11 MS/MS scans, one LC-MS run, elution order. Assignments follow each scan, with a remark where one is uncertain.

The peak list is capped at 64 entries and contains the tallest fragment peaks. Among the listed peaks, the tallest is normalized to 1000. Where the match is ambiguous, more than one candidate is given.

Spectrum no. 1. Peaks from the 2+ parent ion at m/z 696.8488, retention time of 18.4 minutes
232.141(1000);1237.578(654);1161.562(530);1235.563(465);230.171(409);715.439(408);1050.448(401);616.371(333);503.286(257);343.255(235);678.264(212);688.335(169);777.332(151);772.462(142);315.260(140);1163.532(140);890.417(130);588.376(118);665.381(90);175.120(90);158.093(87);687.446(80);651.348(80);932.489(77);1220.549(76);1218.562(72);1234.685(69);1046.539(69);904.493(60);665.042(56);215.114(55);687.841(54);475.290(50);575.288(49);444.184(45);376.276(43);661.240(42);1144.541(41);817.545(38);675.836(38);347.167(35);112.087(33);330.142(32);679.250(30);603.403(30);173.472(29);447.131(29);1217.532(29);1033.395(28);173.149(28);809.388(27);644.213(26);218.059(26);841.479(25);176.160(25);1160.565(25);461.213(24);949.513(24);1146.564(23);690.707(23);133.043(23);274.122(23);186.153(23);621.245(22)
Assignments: 175.12 -> y1, 232.14 -> y2, 347.17 -> y3, 461.21 -> y4, 621.25 -> y5, 678.26 -> y6, 777.33 -> y7, 890.42 -> y8, 1050.45 -> y9, 343.26 -> b1, 503.29 -> b2, 616.37 -> b3, 715.44 -> b4, 772.46 -> b5, 932.49 -> b6, 1046.54 -> b7, 1161.56 -> b8, 158.09 -> y1-NH3, 215.11 -> y2-NH3, 330.14 -> y3-NH3, 444.18 -> y4-NH3, 661.24 -> y6-NH3, 1144.54 -> b8-NH3, 315.26 -> a1, 475.29 -> a2, 588.38 -> a3, 687.45 -> a4, 904.49 -> a6, 687.84 -> precursor-H2O^2+, 688.34 -> precursor-NH3^2+, 218.06 -> internal GC[Carbamidomethyl], 274.12 -> internal C[Carbamidomethyl]L, 447.13 -> internal GC[Carbamidomethyl]NN[Deamidated], 112.09 -> immonium R-NH3, 133.04 -> immonium C(cam), 230.17 -> cleaved tag
ID: [TMT6plex]-LC[Carbamidomethyl]LVGC[Carbamidomethyl]NN[Deamidated]GR [99%]
Protein match: Ion transport domain-containing protein (CHLRE_10g434600v5, A0A2K3DA34)
Location: 413-422
Protein's organism: Chlamydomonas reinhardtii
Measured neutral mass: 1391.683 Da

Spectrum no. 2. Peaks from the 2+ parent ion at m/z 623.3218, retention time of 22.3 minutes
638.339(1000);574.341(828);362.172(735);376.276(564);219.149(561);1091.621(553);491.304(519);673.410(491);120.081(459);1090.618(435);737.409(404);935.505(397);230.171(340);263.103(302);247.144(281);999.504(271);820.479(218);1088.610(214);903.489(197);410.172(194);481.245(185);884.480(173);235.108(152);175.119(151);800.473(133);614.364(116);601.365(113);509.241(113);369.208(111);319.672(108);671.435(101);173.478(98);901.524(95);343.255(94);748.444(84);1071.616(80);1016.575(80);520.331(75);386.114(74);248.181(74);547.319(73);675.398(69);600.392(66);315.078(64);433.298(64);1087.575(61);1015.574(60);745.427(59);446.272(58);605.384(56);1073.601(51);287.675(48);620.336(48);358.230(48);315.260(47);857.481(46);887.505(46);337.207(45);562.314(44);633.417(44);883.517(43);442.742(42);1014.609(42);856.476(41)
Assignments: 376.28 -> y1, 491.30 -> y2, 638.34 -> y3, 737.41 -> y4, 369.21 -> y4^2+, 884.48 -> y5, 442.74 -> y5^2+, 999.50 -> y6, 247.14 -> b2, 362.17 -> b3, 509.24 -> b4, 574.34 -> y3-CH4SO, 673.41 -> y4-CH4SO, 337.21 -> y4-CH4SO^2+, 820.48 -> y5-CH4SO, 935.51 -> y6-CH4SO, 219.15 -> a2, 481.25 -> a4, 235.11 -> internal FD-CO, 263.10 -> internal FD, 410.17 -> internal FDF, 120.08 -> immonium F, 230.17 -> cleaved tag
ID: VFDFVM[Oxidation]DK[TMT6plex] [99%]
Protein match: Ion transport domain-containing protein (CHLRE_10g434600v5, A0A2K3DA34)
Location: 647-654
Protein's organism: Chlamydomonas reinhardtii
Measured neutral mass: 1244.629 Da

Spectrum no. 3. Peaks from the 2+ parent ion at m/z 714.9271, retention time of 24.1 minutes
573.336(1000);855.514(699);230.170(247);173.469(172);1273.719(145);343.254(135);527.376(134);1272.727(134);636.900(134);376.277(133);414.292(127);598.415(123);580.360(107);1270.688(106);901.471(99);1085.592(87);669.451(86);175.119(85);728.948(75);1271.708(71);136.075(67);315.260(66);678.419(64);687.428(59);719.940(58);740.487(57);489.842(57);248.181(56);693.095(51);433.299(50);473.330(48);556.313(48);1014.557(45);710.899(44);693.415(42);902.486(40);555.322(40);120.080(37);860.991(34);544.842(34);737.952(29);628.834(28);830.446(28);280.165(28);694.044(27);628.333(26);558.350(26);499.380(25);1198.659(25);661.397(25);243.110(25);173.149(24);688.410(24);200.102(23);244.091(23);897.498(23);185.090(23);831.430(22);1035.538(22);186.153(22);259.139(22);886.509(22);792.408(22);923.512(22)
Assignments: 175.12 -> y1, 573.34 -> y5, 830.45 -> y8, 901.47 -> y9, 1014.56 -> y10, 1085.59 -> y11, 343.25 -> b1, 414.29 -> b2, 527.38 -> b3, 598.42 -> b4, 669.45 -> b5, 740.49 -> b6, 855.51 -> b7, 259.14 -> y2-NH3, 555.32 -> y5-H2O, 556.31 -> y5-NH3, 315.26 -> a1, 499.38 -> a3, 185.09 -> internal PS, 230.17 -> cleaved tag
ID: [TMT6plex]-LALAAADPSLTR via the M+1 peak [99%]
Protein match: Nephrocystin 3-like N-terminal domain-containing protein (CHLRE_13g563700v5, A0A2K3CZ61)
Location: 730-741
Protein's organism: Chlamydomonas reinhardtii
Measured neutral mass: 1427.840 Da (M+1 peak)

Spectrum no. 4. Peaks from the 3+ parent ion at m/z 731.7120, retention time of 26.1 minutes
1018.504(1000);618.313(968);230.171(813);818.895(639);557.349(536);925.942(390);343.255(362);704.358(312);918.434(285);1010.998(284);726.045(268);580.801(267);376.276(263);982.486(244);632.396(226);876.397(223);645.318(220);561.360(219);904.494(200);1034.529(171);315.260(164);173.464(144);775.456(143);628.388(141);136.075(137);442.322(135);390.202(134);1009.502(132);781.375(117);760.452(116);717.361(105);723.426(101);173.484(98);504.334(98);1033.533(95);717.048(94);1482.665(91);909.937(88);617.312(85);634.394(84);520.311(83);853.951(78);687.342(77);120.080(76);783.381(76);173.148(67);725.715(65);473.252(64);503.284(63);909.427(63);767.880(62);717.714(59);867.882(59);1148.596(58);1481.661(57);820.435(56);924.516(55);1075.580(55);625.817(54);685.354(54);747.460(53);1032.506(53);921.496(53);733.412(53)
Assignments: none made
ID: unidentified
Measured neutral mass: 2192.114 Da

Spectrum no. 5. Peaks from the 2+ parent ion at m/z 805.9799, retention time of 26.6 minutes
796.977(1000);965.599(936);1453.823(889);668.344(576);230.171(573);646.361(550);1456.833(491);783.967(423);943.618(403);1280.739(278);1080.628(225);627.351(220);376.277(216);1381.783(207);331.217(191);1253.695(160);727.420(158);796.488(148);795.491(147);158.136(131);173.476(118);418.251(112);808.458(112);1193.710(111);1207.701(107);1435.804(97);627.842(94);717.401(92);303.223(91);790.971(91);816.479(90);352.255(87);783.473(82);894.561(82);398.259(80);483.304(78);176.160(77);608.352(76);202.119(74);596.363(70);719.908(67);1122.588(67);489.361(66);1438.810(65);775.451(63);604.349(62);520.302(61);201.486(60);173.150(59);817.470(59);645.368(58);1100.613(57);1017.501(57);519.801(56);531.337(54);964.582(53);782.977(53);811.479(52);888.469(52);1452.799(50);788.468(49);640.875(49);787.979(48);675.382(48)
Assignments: none made
ID: no peptide assigned
Measured neutral mass: 1609.945 Da

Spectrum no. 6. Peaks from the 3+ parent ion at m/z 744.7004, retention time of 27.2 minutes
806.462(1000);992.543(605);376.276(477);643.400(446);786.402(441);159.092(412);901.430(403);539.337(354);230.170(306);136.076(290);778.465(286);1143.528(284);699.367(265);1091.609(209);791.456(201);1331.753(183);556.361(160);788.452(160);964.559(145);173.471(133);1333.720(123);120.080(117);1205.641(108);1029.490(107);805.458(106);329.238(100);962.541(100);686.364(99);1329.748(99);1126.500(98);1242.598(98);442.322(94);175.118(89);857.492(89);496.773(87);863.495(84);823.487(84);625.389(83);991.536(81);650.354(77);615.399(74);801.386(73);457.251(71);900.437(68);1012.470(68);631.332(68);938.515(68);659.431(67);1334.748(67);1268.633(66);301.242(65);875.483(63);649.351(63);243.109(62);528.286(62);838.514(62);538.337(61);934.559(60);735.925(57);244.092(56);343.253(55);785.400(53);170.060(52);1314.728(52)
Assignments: 175.12 -> y1, 457.25 -> y4, 528.29 -> y5, 801.39 -> y8, 343.25 -> b1, 791.46 -> b5, 938.52 -> b6, 1268.63 -> b10, 120.08 -> immonium F, 136.08 -> immonium Y, 230.17 -> cleaved tag
ID: [TMT6plex]-LIGYDFTN[Deamidated]GGYDGTAPANR [65%]
Measured neutral mass: 2231.079 Da

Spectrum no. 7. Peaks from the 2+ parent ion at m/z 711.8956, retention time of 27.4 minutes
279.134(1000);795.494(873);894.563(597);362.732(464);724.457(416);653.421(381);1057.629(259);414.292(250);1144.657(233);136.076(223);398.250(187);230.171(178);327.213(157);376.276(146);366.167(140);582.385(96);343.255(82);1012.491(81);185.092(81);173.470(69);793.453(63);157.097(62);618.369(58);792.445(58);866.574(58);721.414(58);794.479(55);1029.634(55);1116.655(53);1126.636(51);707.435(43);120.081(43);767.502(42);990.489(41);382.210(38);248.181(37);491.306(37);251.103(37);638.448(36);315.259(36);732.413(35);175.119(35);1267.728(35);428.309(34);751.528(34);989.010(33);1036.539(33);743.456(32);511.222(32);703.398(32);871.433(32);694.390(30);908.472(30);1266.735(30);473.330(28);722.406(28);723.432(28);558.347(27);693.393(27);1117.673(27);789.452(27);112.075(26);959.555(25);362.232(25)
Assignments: 279.13 -> y2, 366.17 -> y3, 343.26 -> b1, 414.29 -> b2, 582.39 -> b4, 653.42 -> b5, 724.46 -> b6, 795.49 -> b7, 894.56 -> b8, 1057.63 -> b9, 1144.66 -> b10, 511.22 -> y4-H2O, 315.26 -> a1, 767.50 -> a7, 866.57 -> a8, 1029.63 -> a9, 157.10 -> internal SP-CO, 185.09 -> internal SP, 251.10 -> internal YS, 382.21 -> internal PAAAA, 136.08 -> immonium Y, 230.17 -> cleaved tag
ID: [TMT6plex]-LAPAAAAVYSPY [99%]
Protein match: Chitinase (CHLRE_10g458350v5, A0A2K3DBP7)
Location: 1230-1241
Protein's organism: Chlamydomonas reinhardtii
Measured neutral mass: 1421.777 Da

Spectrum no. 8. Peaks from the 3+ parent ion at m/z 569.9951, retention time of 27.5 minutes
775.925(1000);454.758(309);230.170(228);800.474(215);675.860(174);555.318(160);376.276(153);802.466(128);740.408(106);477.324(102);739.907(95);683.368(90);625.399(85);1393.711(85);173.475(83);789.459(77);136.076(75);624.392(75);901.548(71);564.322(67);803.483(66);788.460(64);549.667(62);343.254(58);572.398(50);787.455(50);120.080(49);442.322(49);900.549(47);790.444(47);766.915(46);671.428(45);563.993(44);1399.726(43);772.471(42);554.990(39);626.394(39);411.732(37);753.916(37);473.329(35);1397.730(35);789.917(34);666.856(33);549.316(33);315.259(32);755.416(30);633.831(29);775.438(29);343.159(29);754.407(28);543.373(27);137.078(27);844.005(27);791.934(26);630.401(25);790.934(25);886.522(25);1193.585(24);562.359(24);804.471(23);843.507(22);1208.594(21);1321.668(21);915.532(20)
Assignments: 376.28 -> y1, 477.32 -> y2, 624.39 -> y3, 787.46 -> y4, 886.52 -> y5, 633.83 -> y8^2+, 683.37 -> y9^2+, 343.25 -> b1, 442.32 -> b2, 543.37 -> b3, 671.43 -> b4, 315.26 -> a1, 563.99 -> precursor-H2O^3+, 564.32 -> precursor-NH3^3+, 120.08 -> immonium F, 136.08 -> immonium Y, 230.17 -> cleaved tag
ID: [TMT6plex]-LVTQEVYFTK[TMT6plex] plus a sodium ion in place of a proton (+21.982 Da), site not determined [90%]
Protein match: Pherophorin domain-containing protein (CHLRE_02g095150v5, A0A2K3E1Y4)
Location: 1058-1067
Protein's organism: Chlamydomonas reinhardtii
Measured neutral mass: 1706.963 Da

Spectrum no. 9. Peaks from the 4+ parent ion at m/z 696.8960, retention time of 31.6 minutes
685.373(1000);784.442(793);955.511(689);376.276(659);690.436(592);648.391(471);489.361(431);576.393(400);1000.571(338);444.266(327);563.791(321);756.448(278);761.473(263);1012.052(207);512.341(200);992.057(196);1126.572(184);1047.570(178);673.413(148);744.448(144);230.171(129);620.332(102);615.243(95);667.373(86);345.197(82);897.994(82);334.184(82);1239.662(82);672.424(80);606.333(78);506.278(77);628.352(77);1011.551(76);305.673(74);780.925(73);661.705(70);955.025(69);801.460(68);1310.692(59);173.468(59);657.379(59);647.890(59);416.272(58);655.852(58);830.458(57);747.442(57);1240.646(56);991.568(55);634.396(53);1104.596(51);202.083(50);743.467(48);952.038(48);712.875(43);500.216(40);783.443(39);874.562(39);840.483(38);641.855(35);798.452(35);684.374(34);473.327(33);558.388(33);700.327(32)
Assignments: 376.28 -> y1, 489.36 -> y2, 576.39 -> y3, 690.44 -> y4, 761.47 -> y5, 874.56 -> y6, 952.04 -> y13^2+, 1000.57 -> y14^2+, 345.20 -> b1, 444.27 -> b2, 628.35 -> b4, 685.37 -> b5, 784.44 -> b6, 648.39 -> b9^2+, 747.44 -> b11^2+, 840.48 -> b12^2+, 897.99 -> b13^2+, 955.51 -> b14^2+, 1012.05 -> b15^2+, 1047.57 -> b16^2+, 558.39 -> y3-H2O, 672.42 -> y4-H2O, 673.41 -> y4-NH3, 743.47 -> y5-H2O, 744.45 -> y5-NH3, 991.57 -> y14-H2O^2+, 992.06 -> y14-NH3^2+, 416.27 -> a2, 657.38 -> a5, 756.45 -> a6, 202.08 -> internal NS, 500.22 -> internal PTWD, 512.34 -> internal PGK[TMT6plex], 615.24 -> internal PTWDD, 230.17 -> cleaved tag
ID: [TMT6plex]-DVPSGVPGK[TMT6plex]PTWDDLANSLK[TMT6plex] via the M+1 peak [99%]
Measured neutral mass: 2783.555 Da (M+1 peak)

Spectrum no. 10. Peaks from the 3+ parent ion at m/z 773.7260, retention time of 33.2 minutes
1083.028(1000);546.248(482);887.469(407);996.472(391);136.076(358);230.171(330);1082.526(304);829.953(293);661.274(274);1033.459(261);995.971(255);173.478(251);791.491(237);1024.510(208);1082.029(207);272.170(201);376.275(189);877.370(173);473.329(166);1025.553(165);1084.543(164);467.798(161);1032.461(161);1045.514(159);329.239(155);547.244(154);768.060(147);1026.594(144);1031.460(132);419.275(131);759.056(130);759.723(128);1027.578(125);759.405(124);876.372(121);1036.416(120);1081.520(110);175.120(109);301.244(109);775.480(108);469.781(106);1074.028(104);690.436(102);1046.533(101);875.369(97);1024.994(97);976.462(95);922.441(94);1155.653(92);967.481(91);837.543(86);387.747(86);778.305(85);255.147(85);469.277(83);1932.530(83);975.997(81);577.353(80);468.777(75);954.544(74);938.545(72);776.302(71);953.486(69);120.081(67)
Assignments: none made
ID: unidentified
Measured neutral mass: 2318.156 Da

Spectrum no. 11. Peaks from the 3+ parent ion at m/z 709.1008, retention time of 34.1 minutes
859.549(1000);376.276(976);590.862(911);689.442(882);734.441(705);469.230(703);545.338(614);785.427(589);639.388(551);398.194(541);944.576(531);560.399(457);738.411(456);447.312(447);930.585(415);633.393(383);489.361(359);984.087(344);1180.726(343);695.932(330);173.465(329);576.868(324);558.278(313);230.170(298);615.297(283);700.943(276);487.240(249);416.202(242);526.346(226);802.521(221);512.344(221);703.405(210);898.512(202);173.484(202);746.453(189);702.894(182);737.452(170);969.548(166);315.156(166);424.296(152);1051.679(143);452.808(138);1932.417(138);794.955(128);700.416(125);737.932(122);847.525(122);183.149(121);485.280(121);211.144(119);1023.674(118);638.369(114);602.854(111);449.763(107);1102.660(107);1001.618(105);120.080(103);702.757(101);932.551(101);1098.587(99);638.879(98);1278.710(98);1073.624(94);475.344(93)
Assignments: 376.28 -> y1, 447.31 -> y2, 633.39 -> y3, 734.44 -> y4, 847.53 -> y5, 944.58 -> y6, 1073.62 -> y7, 424.30 -> b3^2+, 452.81 -> b4^2+, 1051.68 -> b5, 526.35 -> b5^2+, 1180.73 -> b6, 590.86 -> b6^2+, 639.39 -> b7^2+, 695.93 -> b8^2+, 746.45 -> b9^2+, 737.45 -> b9-H2O^2+, 737.93 -> b9-NH3^2+, 1023.67 -> a5, 702.76 -> precursor-H2O^3+, 120.08 -> immonium F, 230.17 -> cleaved tag
ID: [TMT6plex]-K[TMT6plex]FLGFEPITWAK[TMT6plex] via the M+1 peak [99%]
Protein match: ADP,ATP carrier protein (CHLRE_08g358526v5, A8JID6)
Location: 79-90
Protein's organism: Chlamydomonas reinhardtii
Measured neutral mass: 2124.281 Da (M+1 peak)

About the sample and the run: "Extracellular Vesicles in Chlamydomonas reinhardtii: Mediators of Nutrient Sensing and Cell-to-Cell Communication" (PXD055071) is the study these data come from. The specimen is from Chlamydomonas reinhardtii. Sample details: material: extracellular vesicles from culture medium. Proteolysis was carried out with trypsin. Instrument: Orbitrap Fusion (fragmentation by HCD).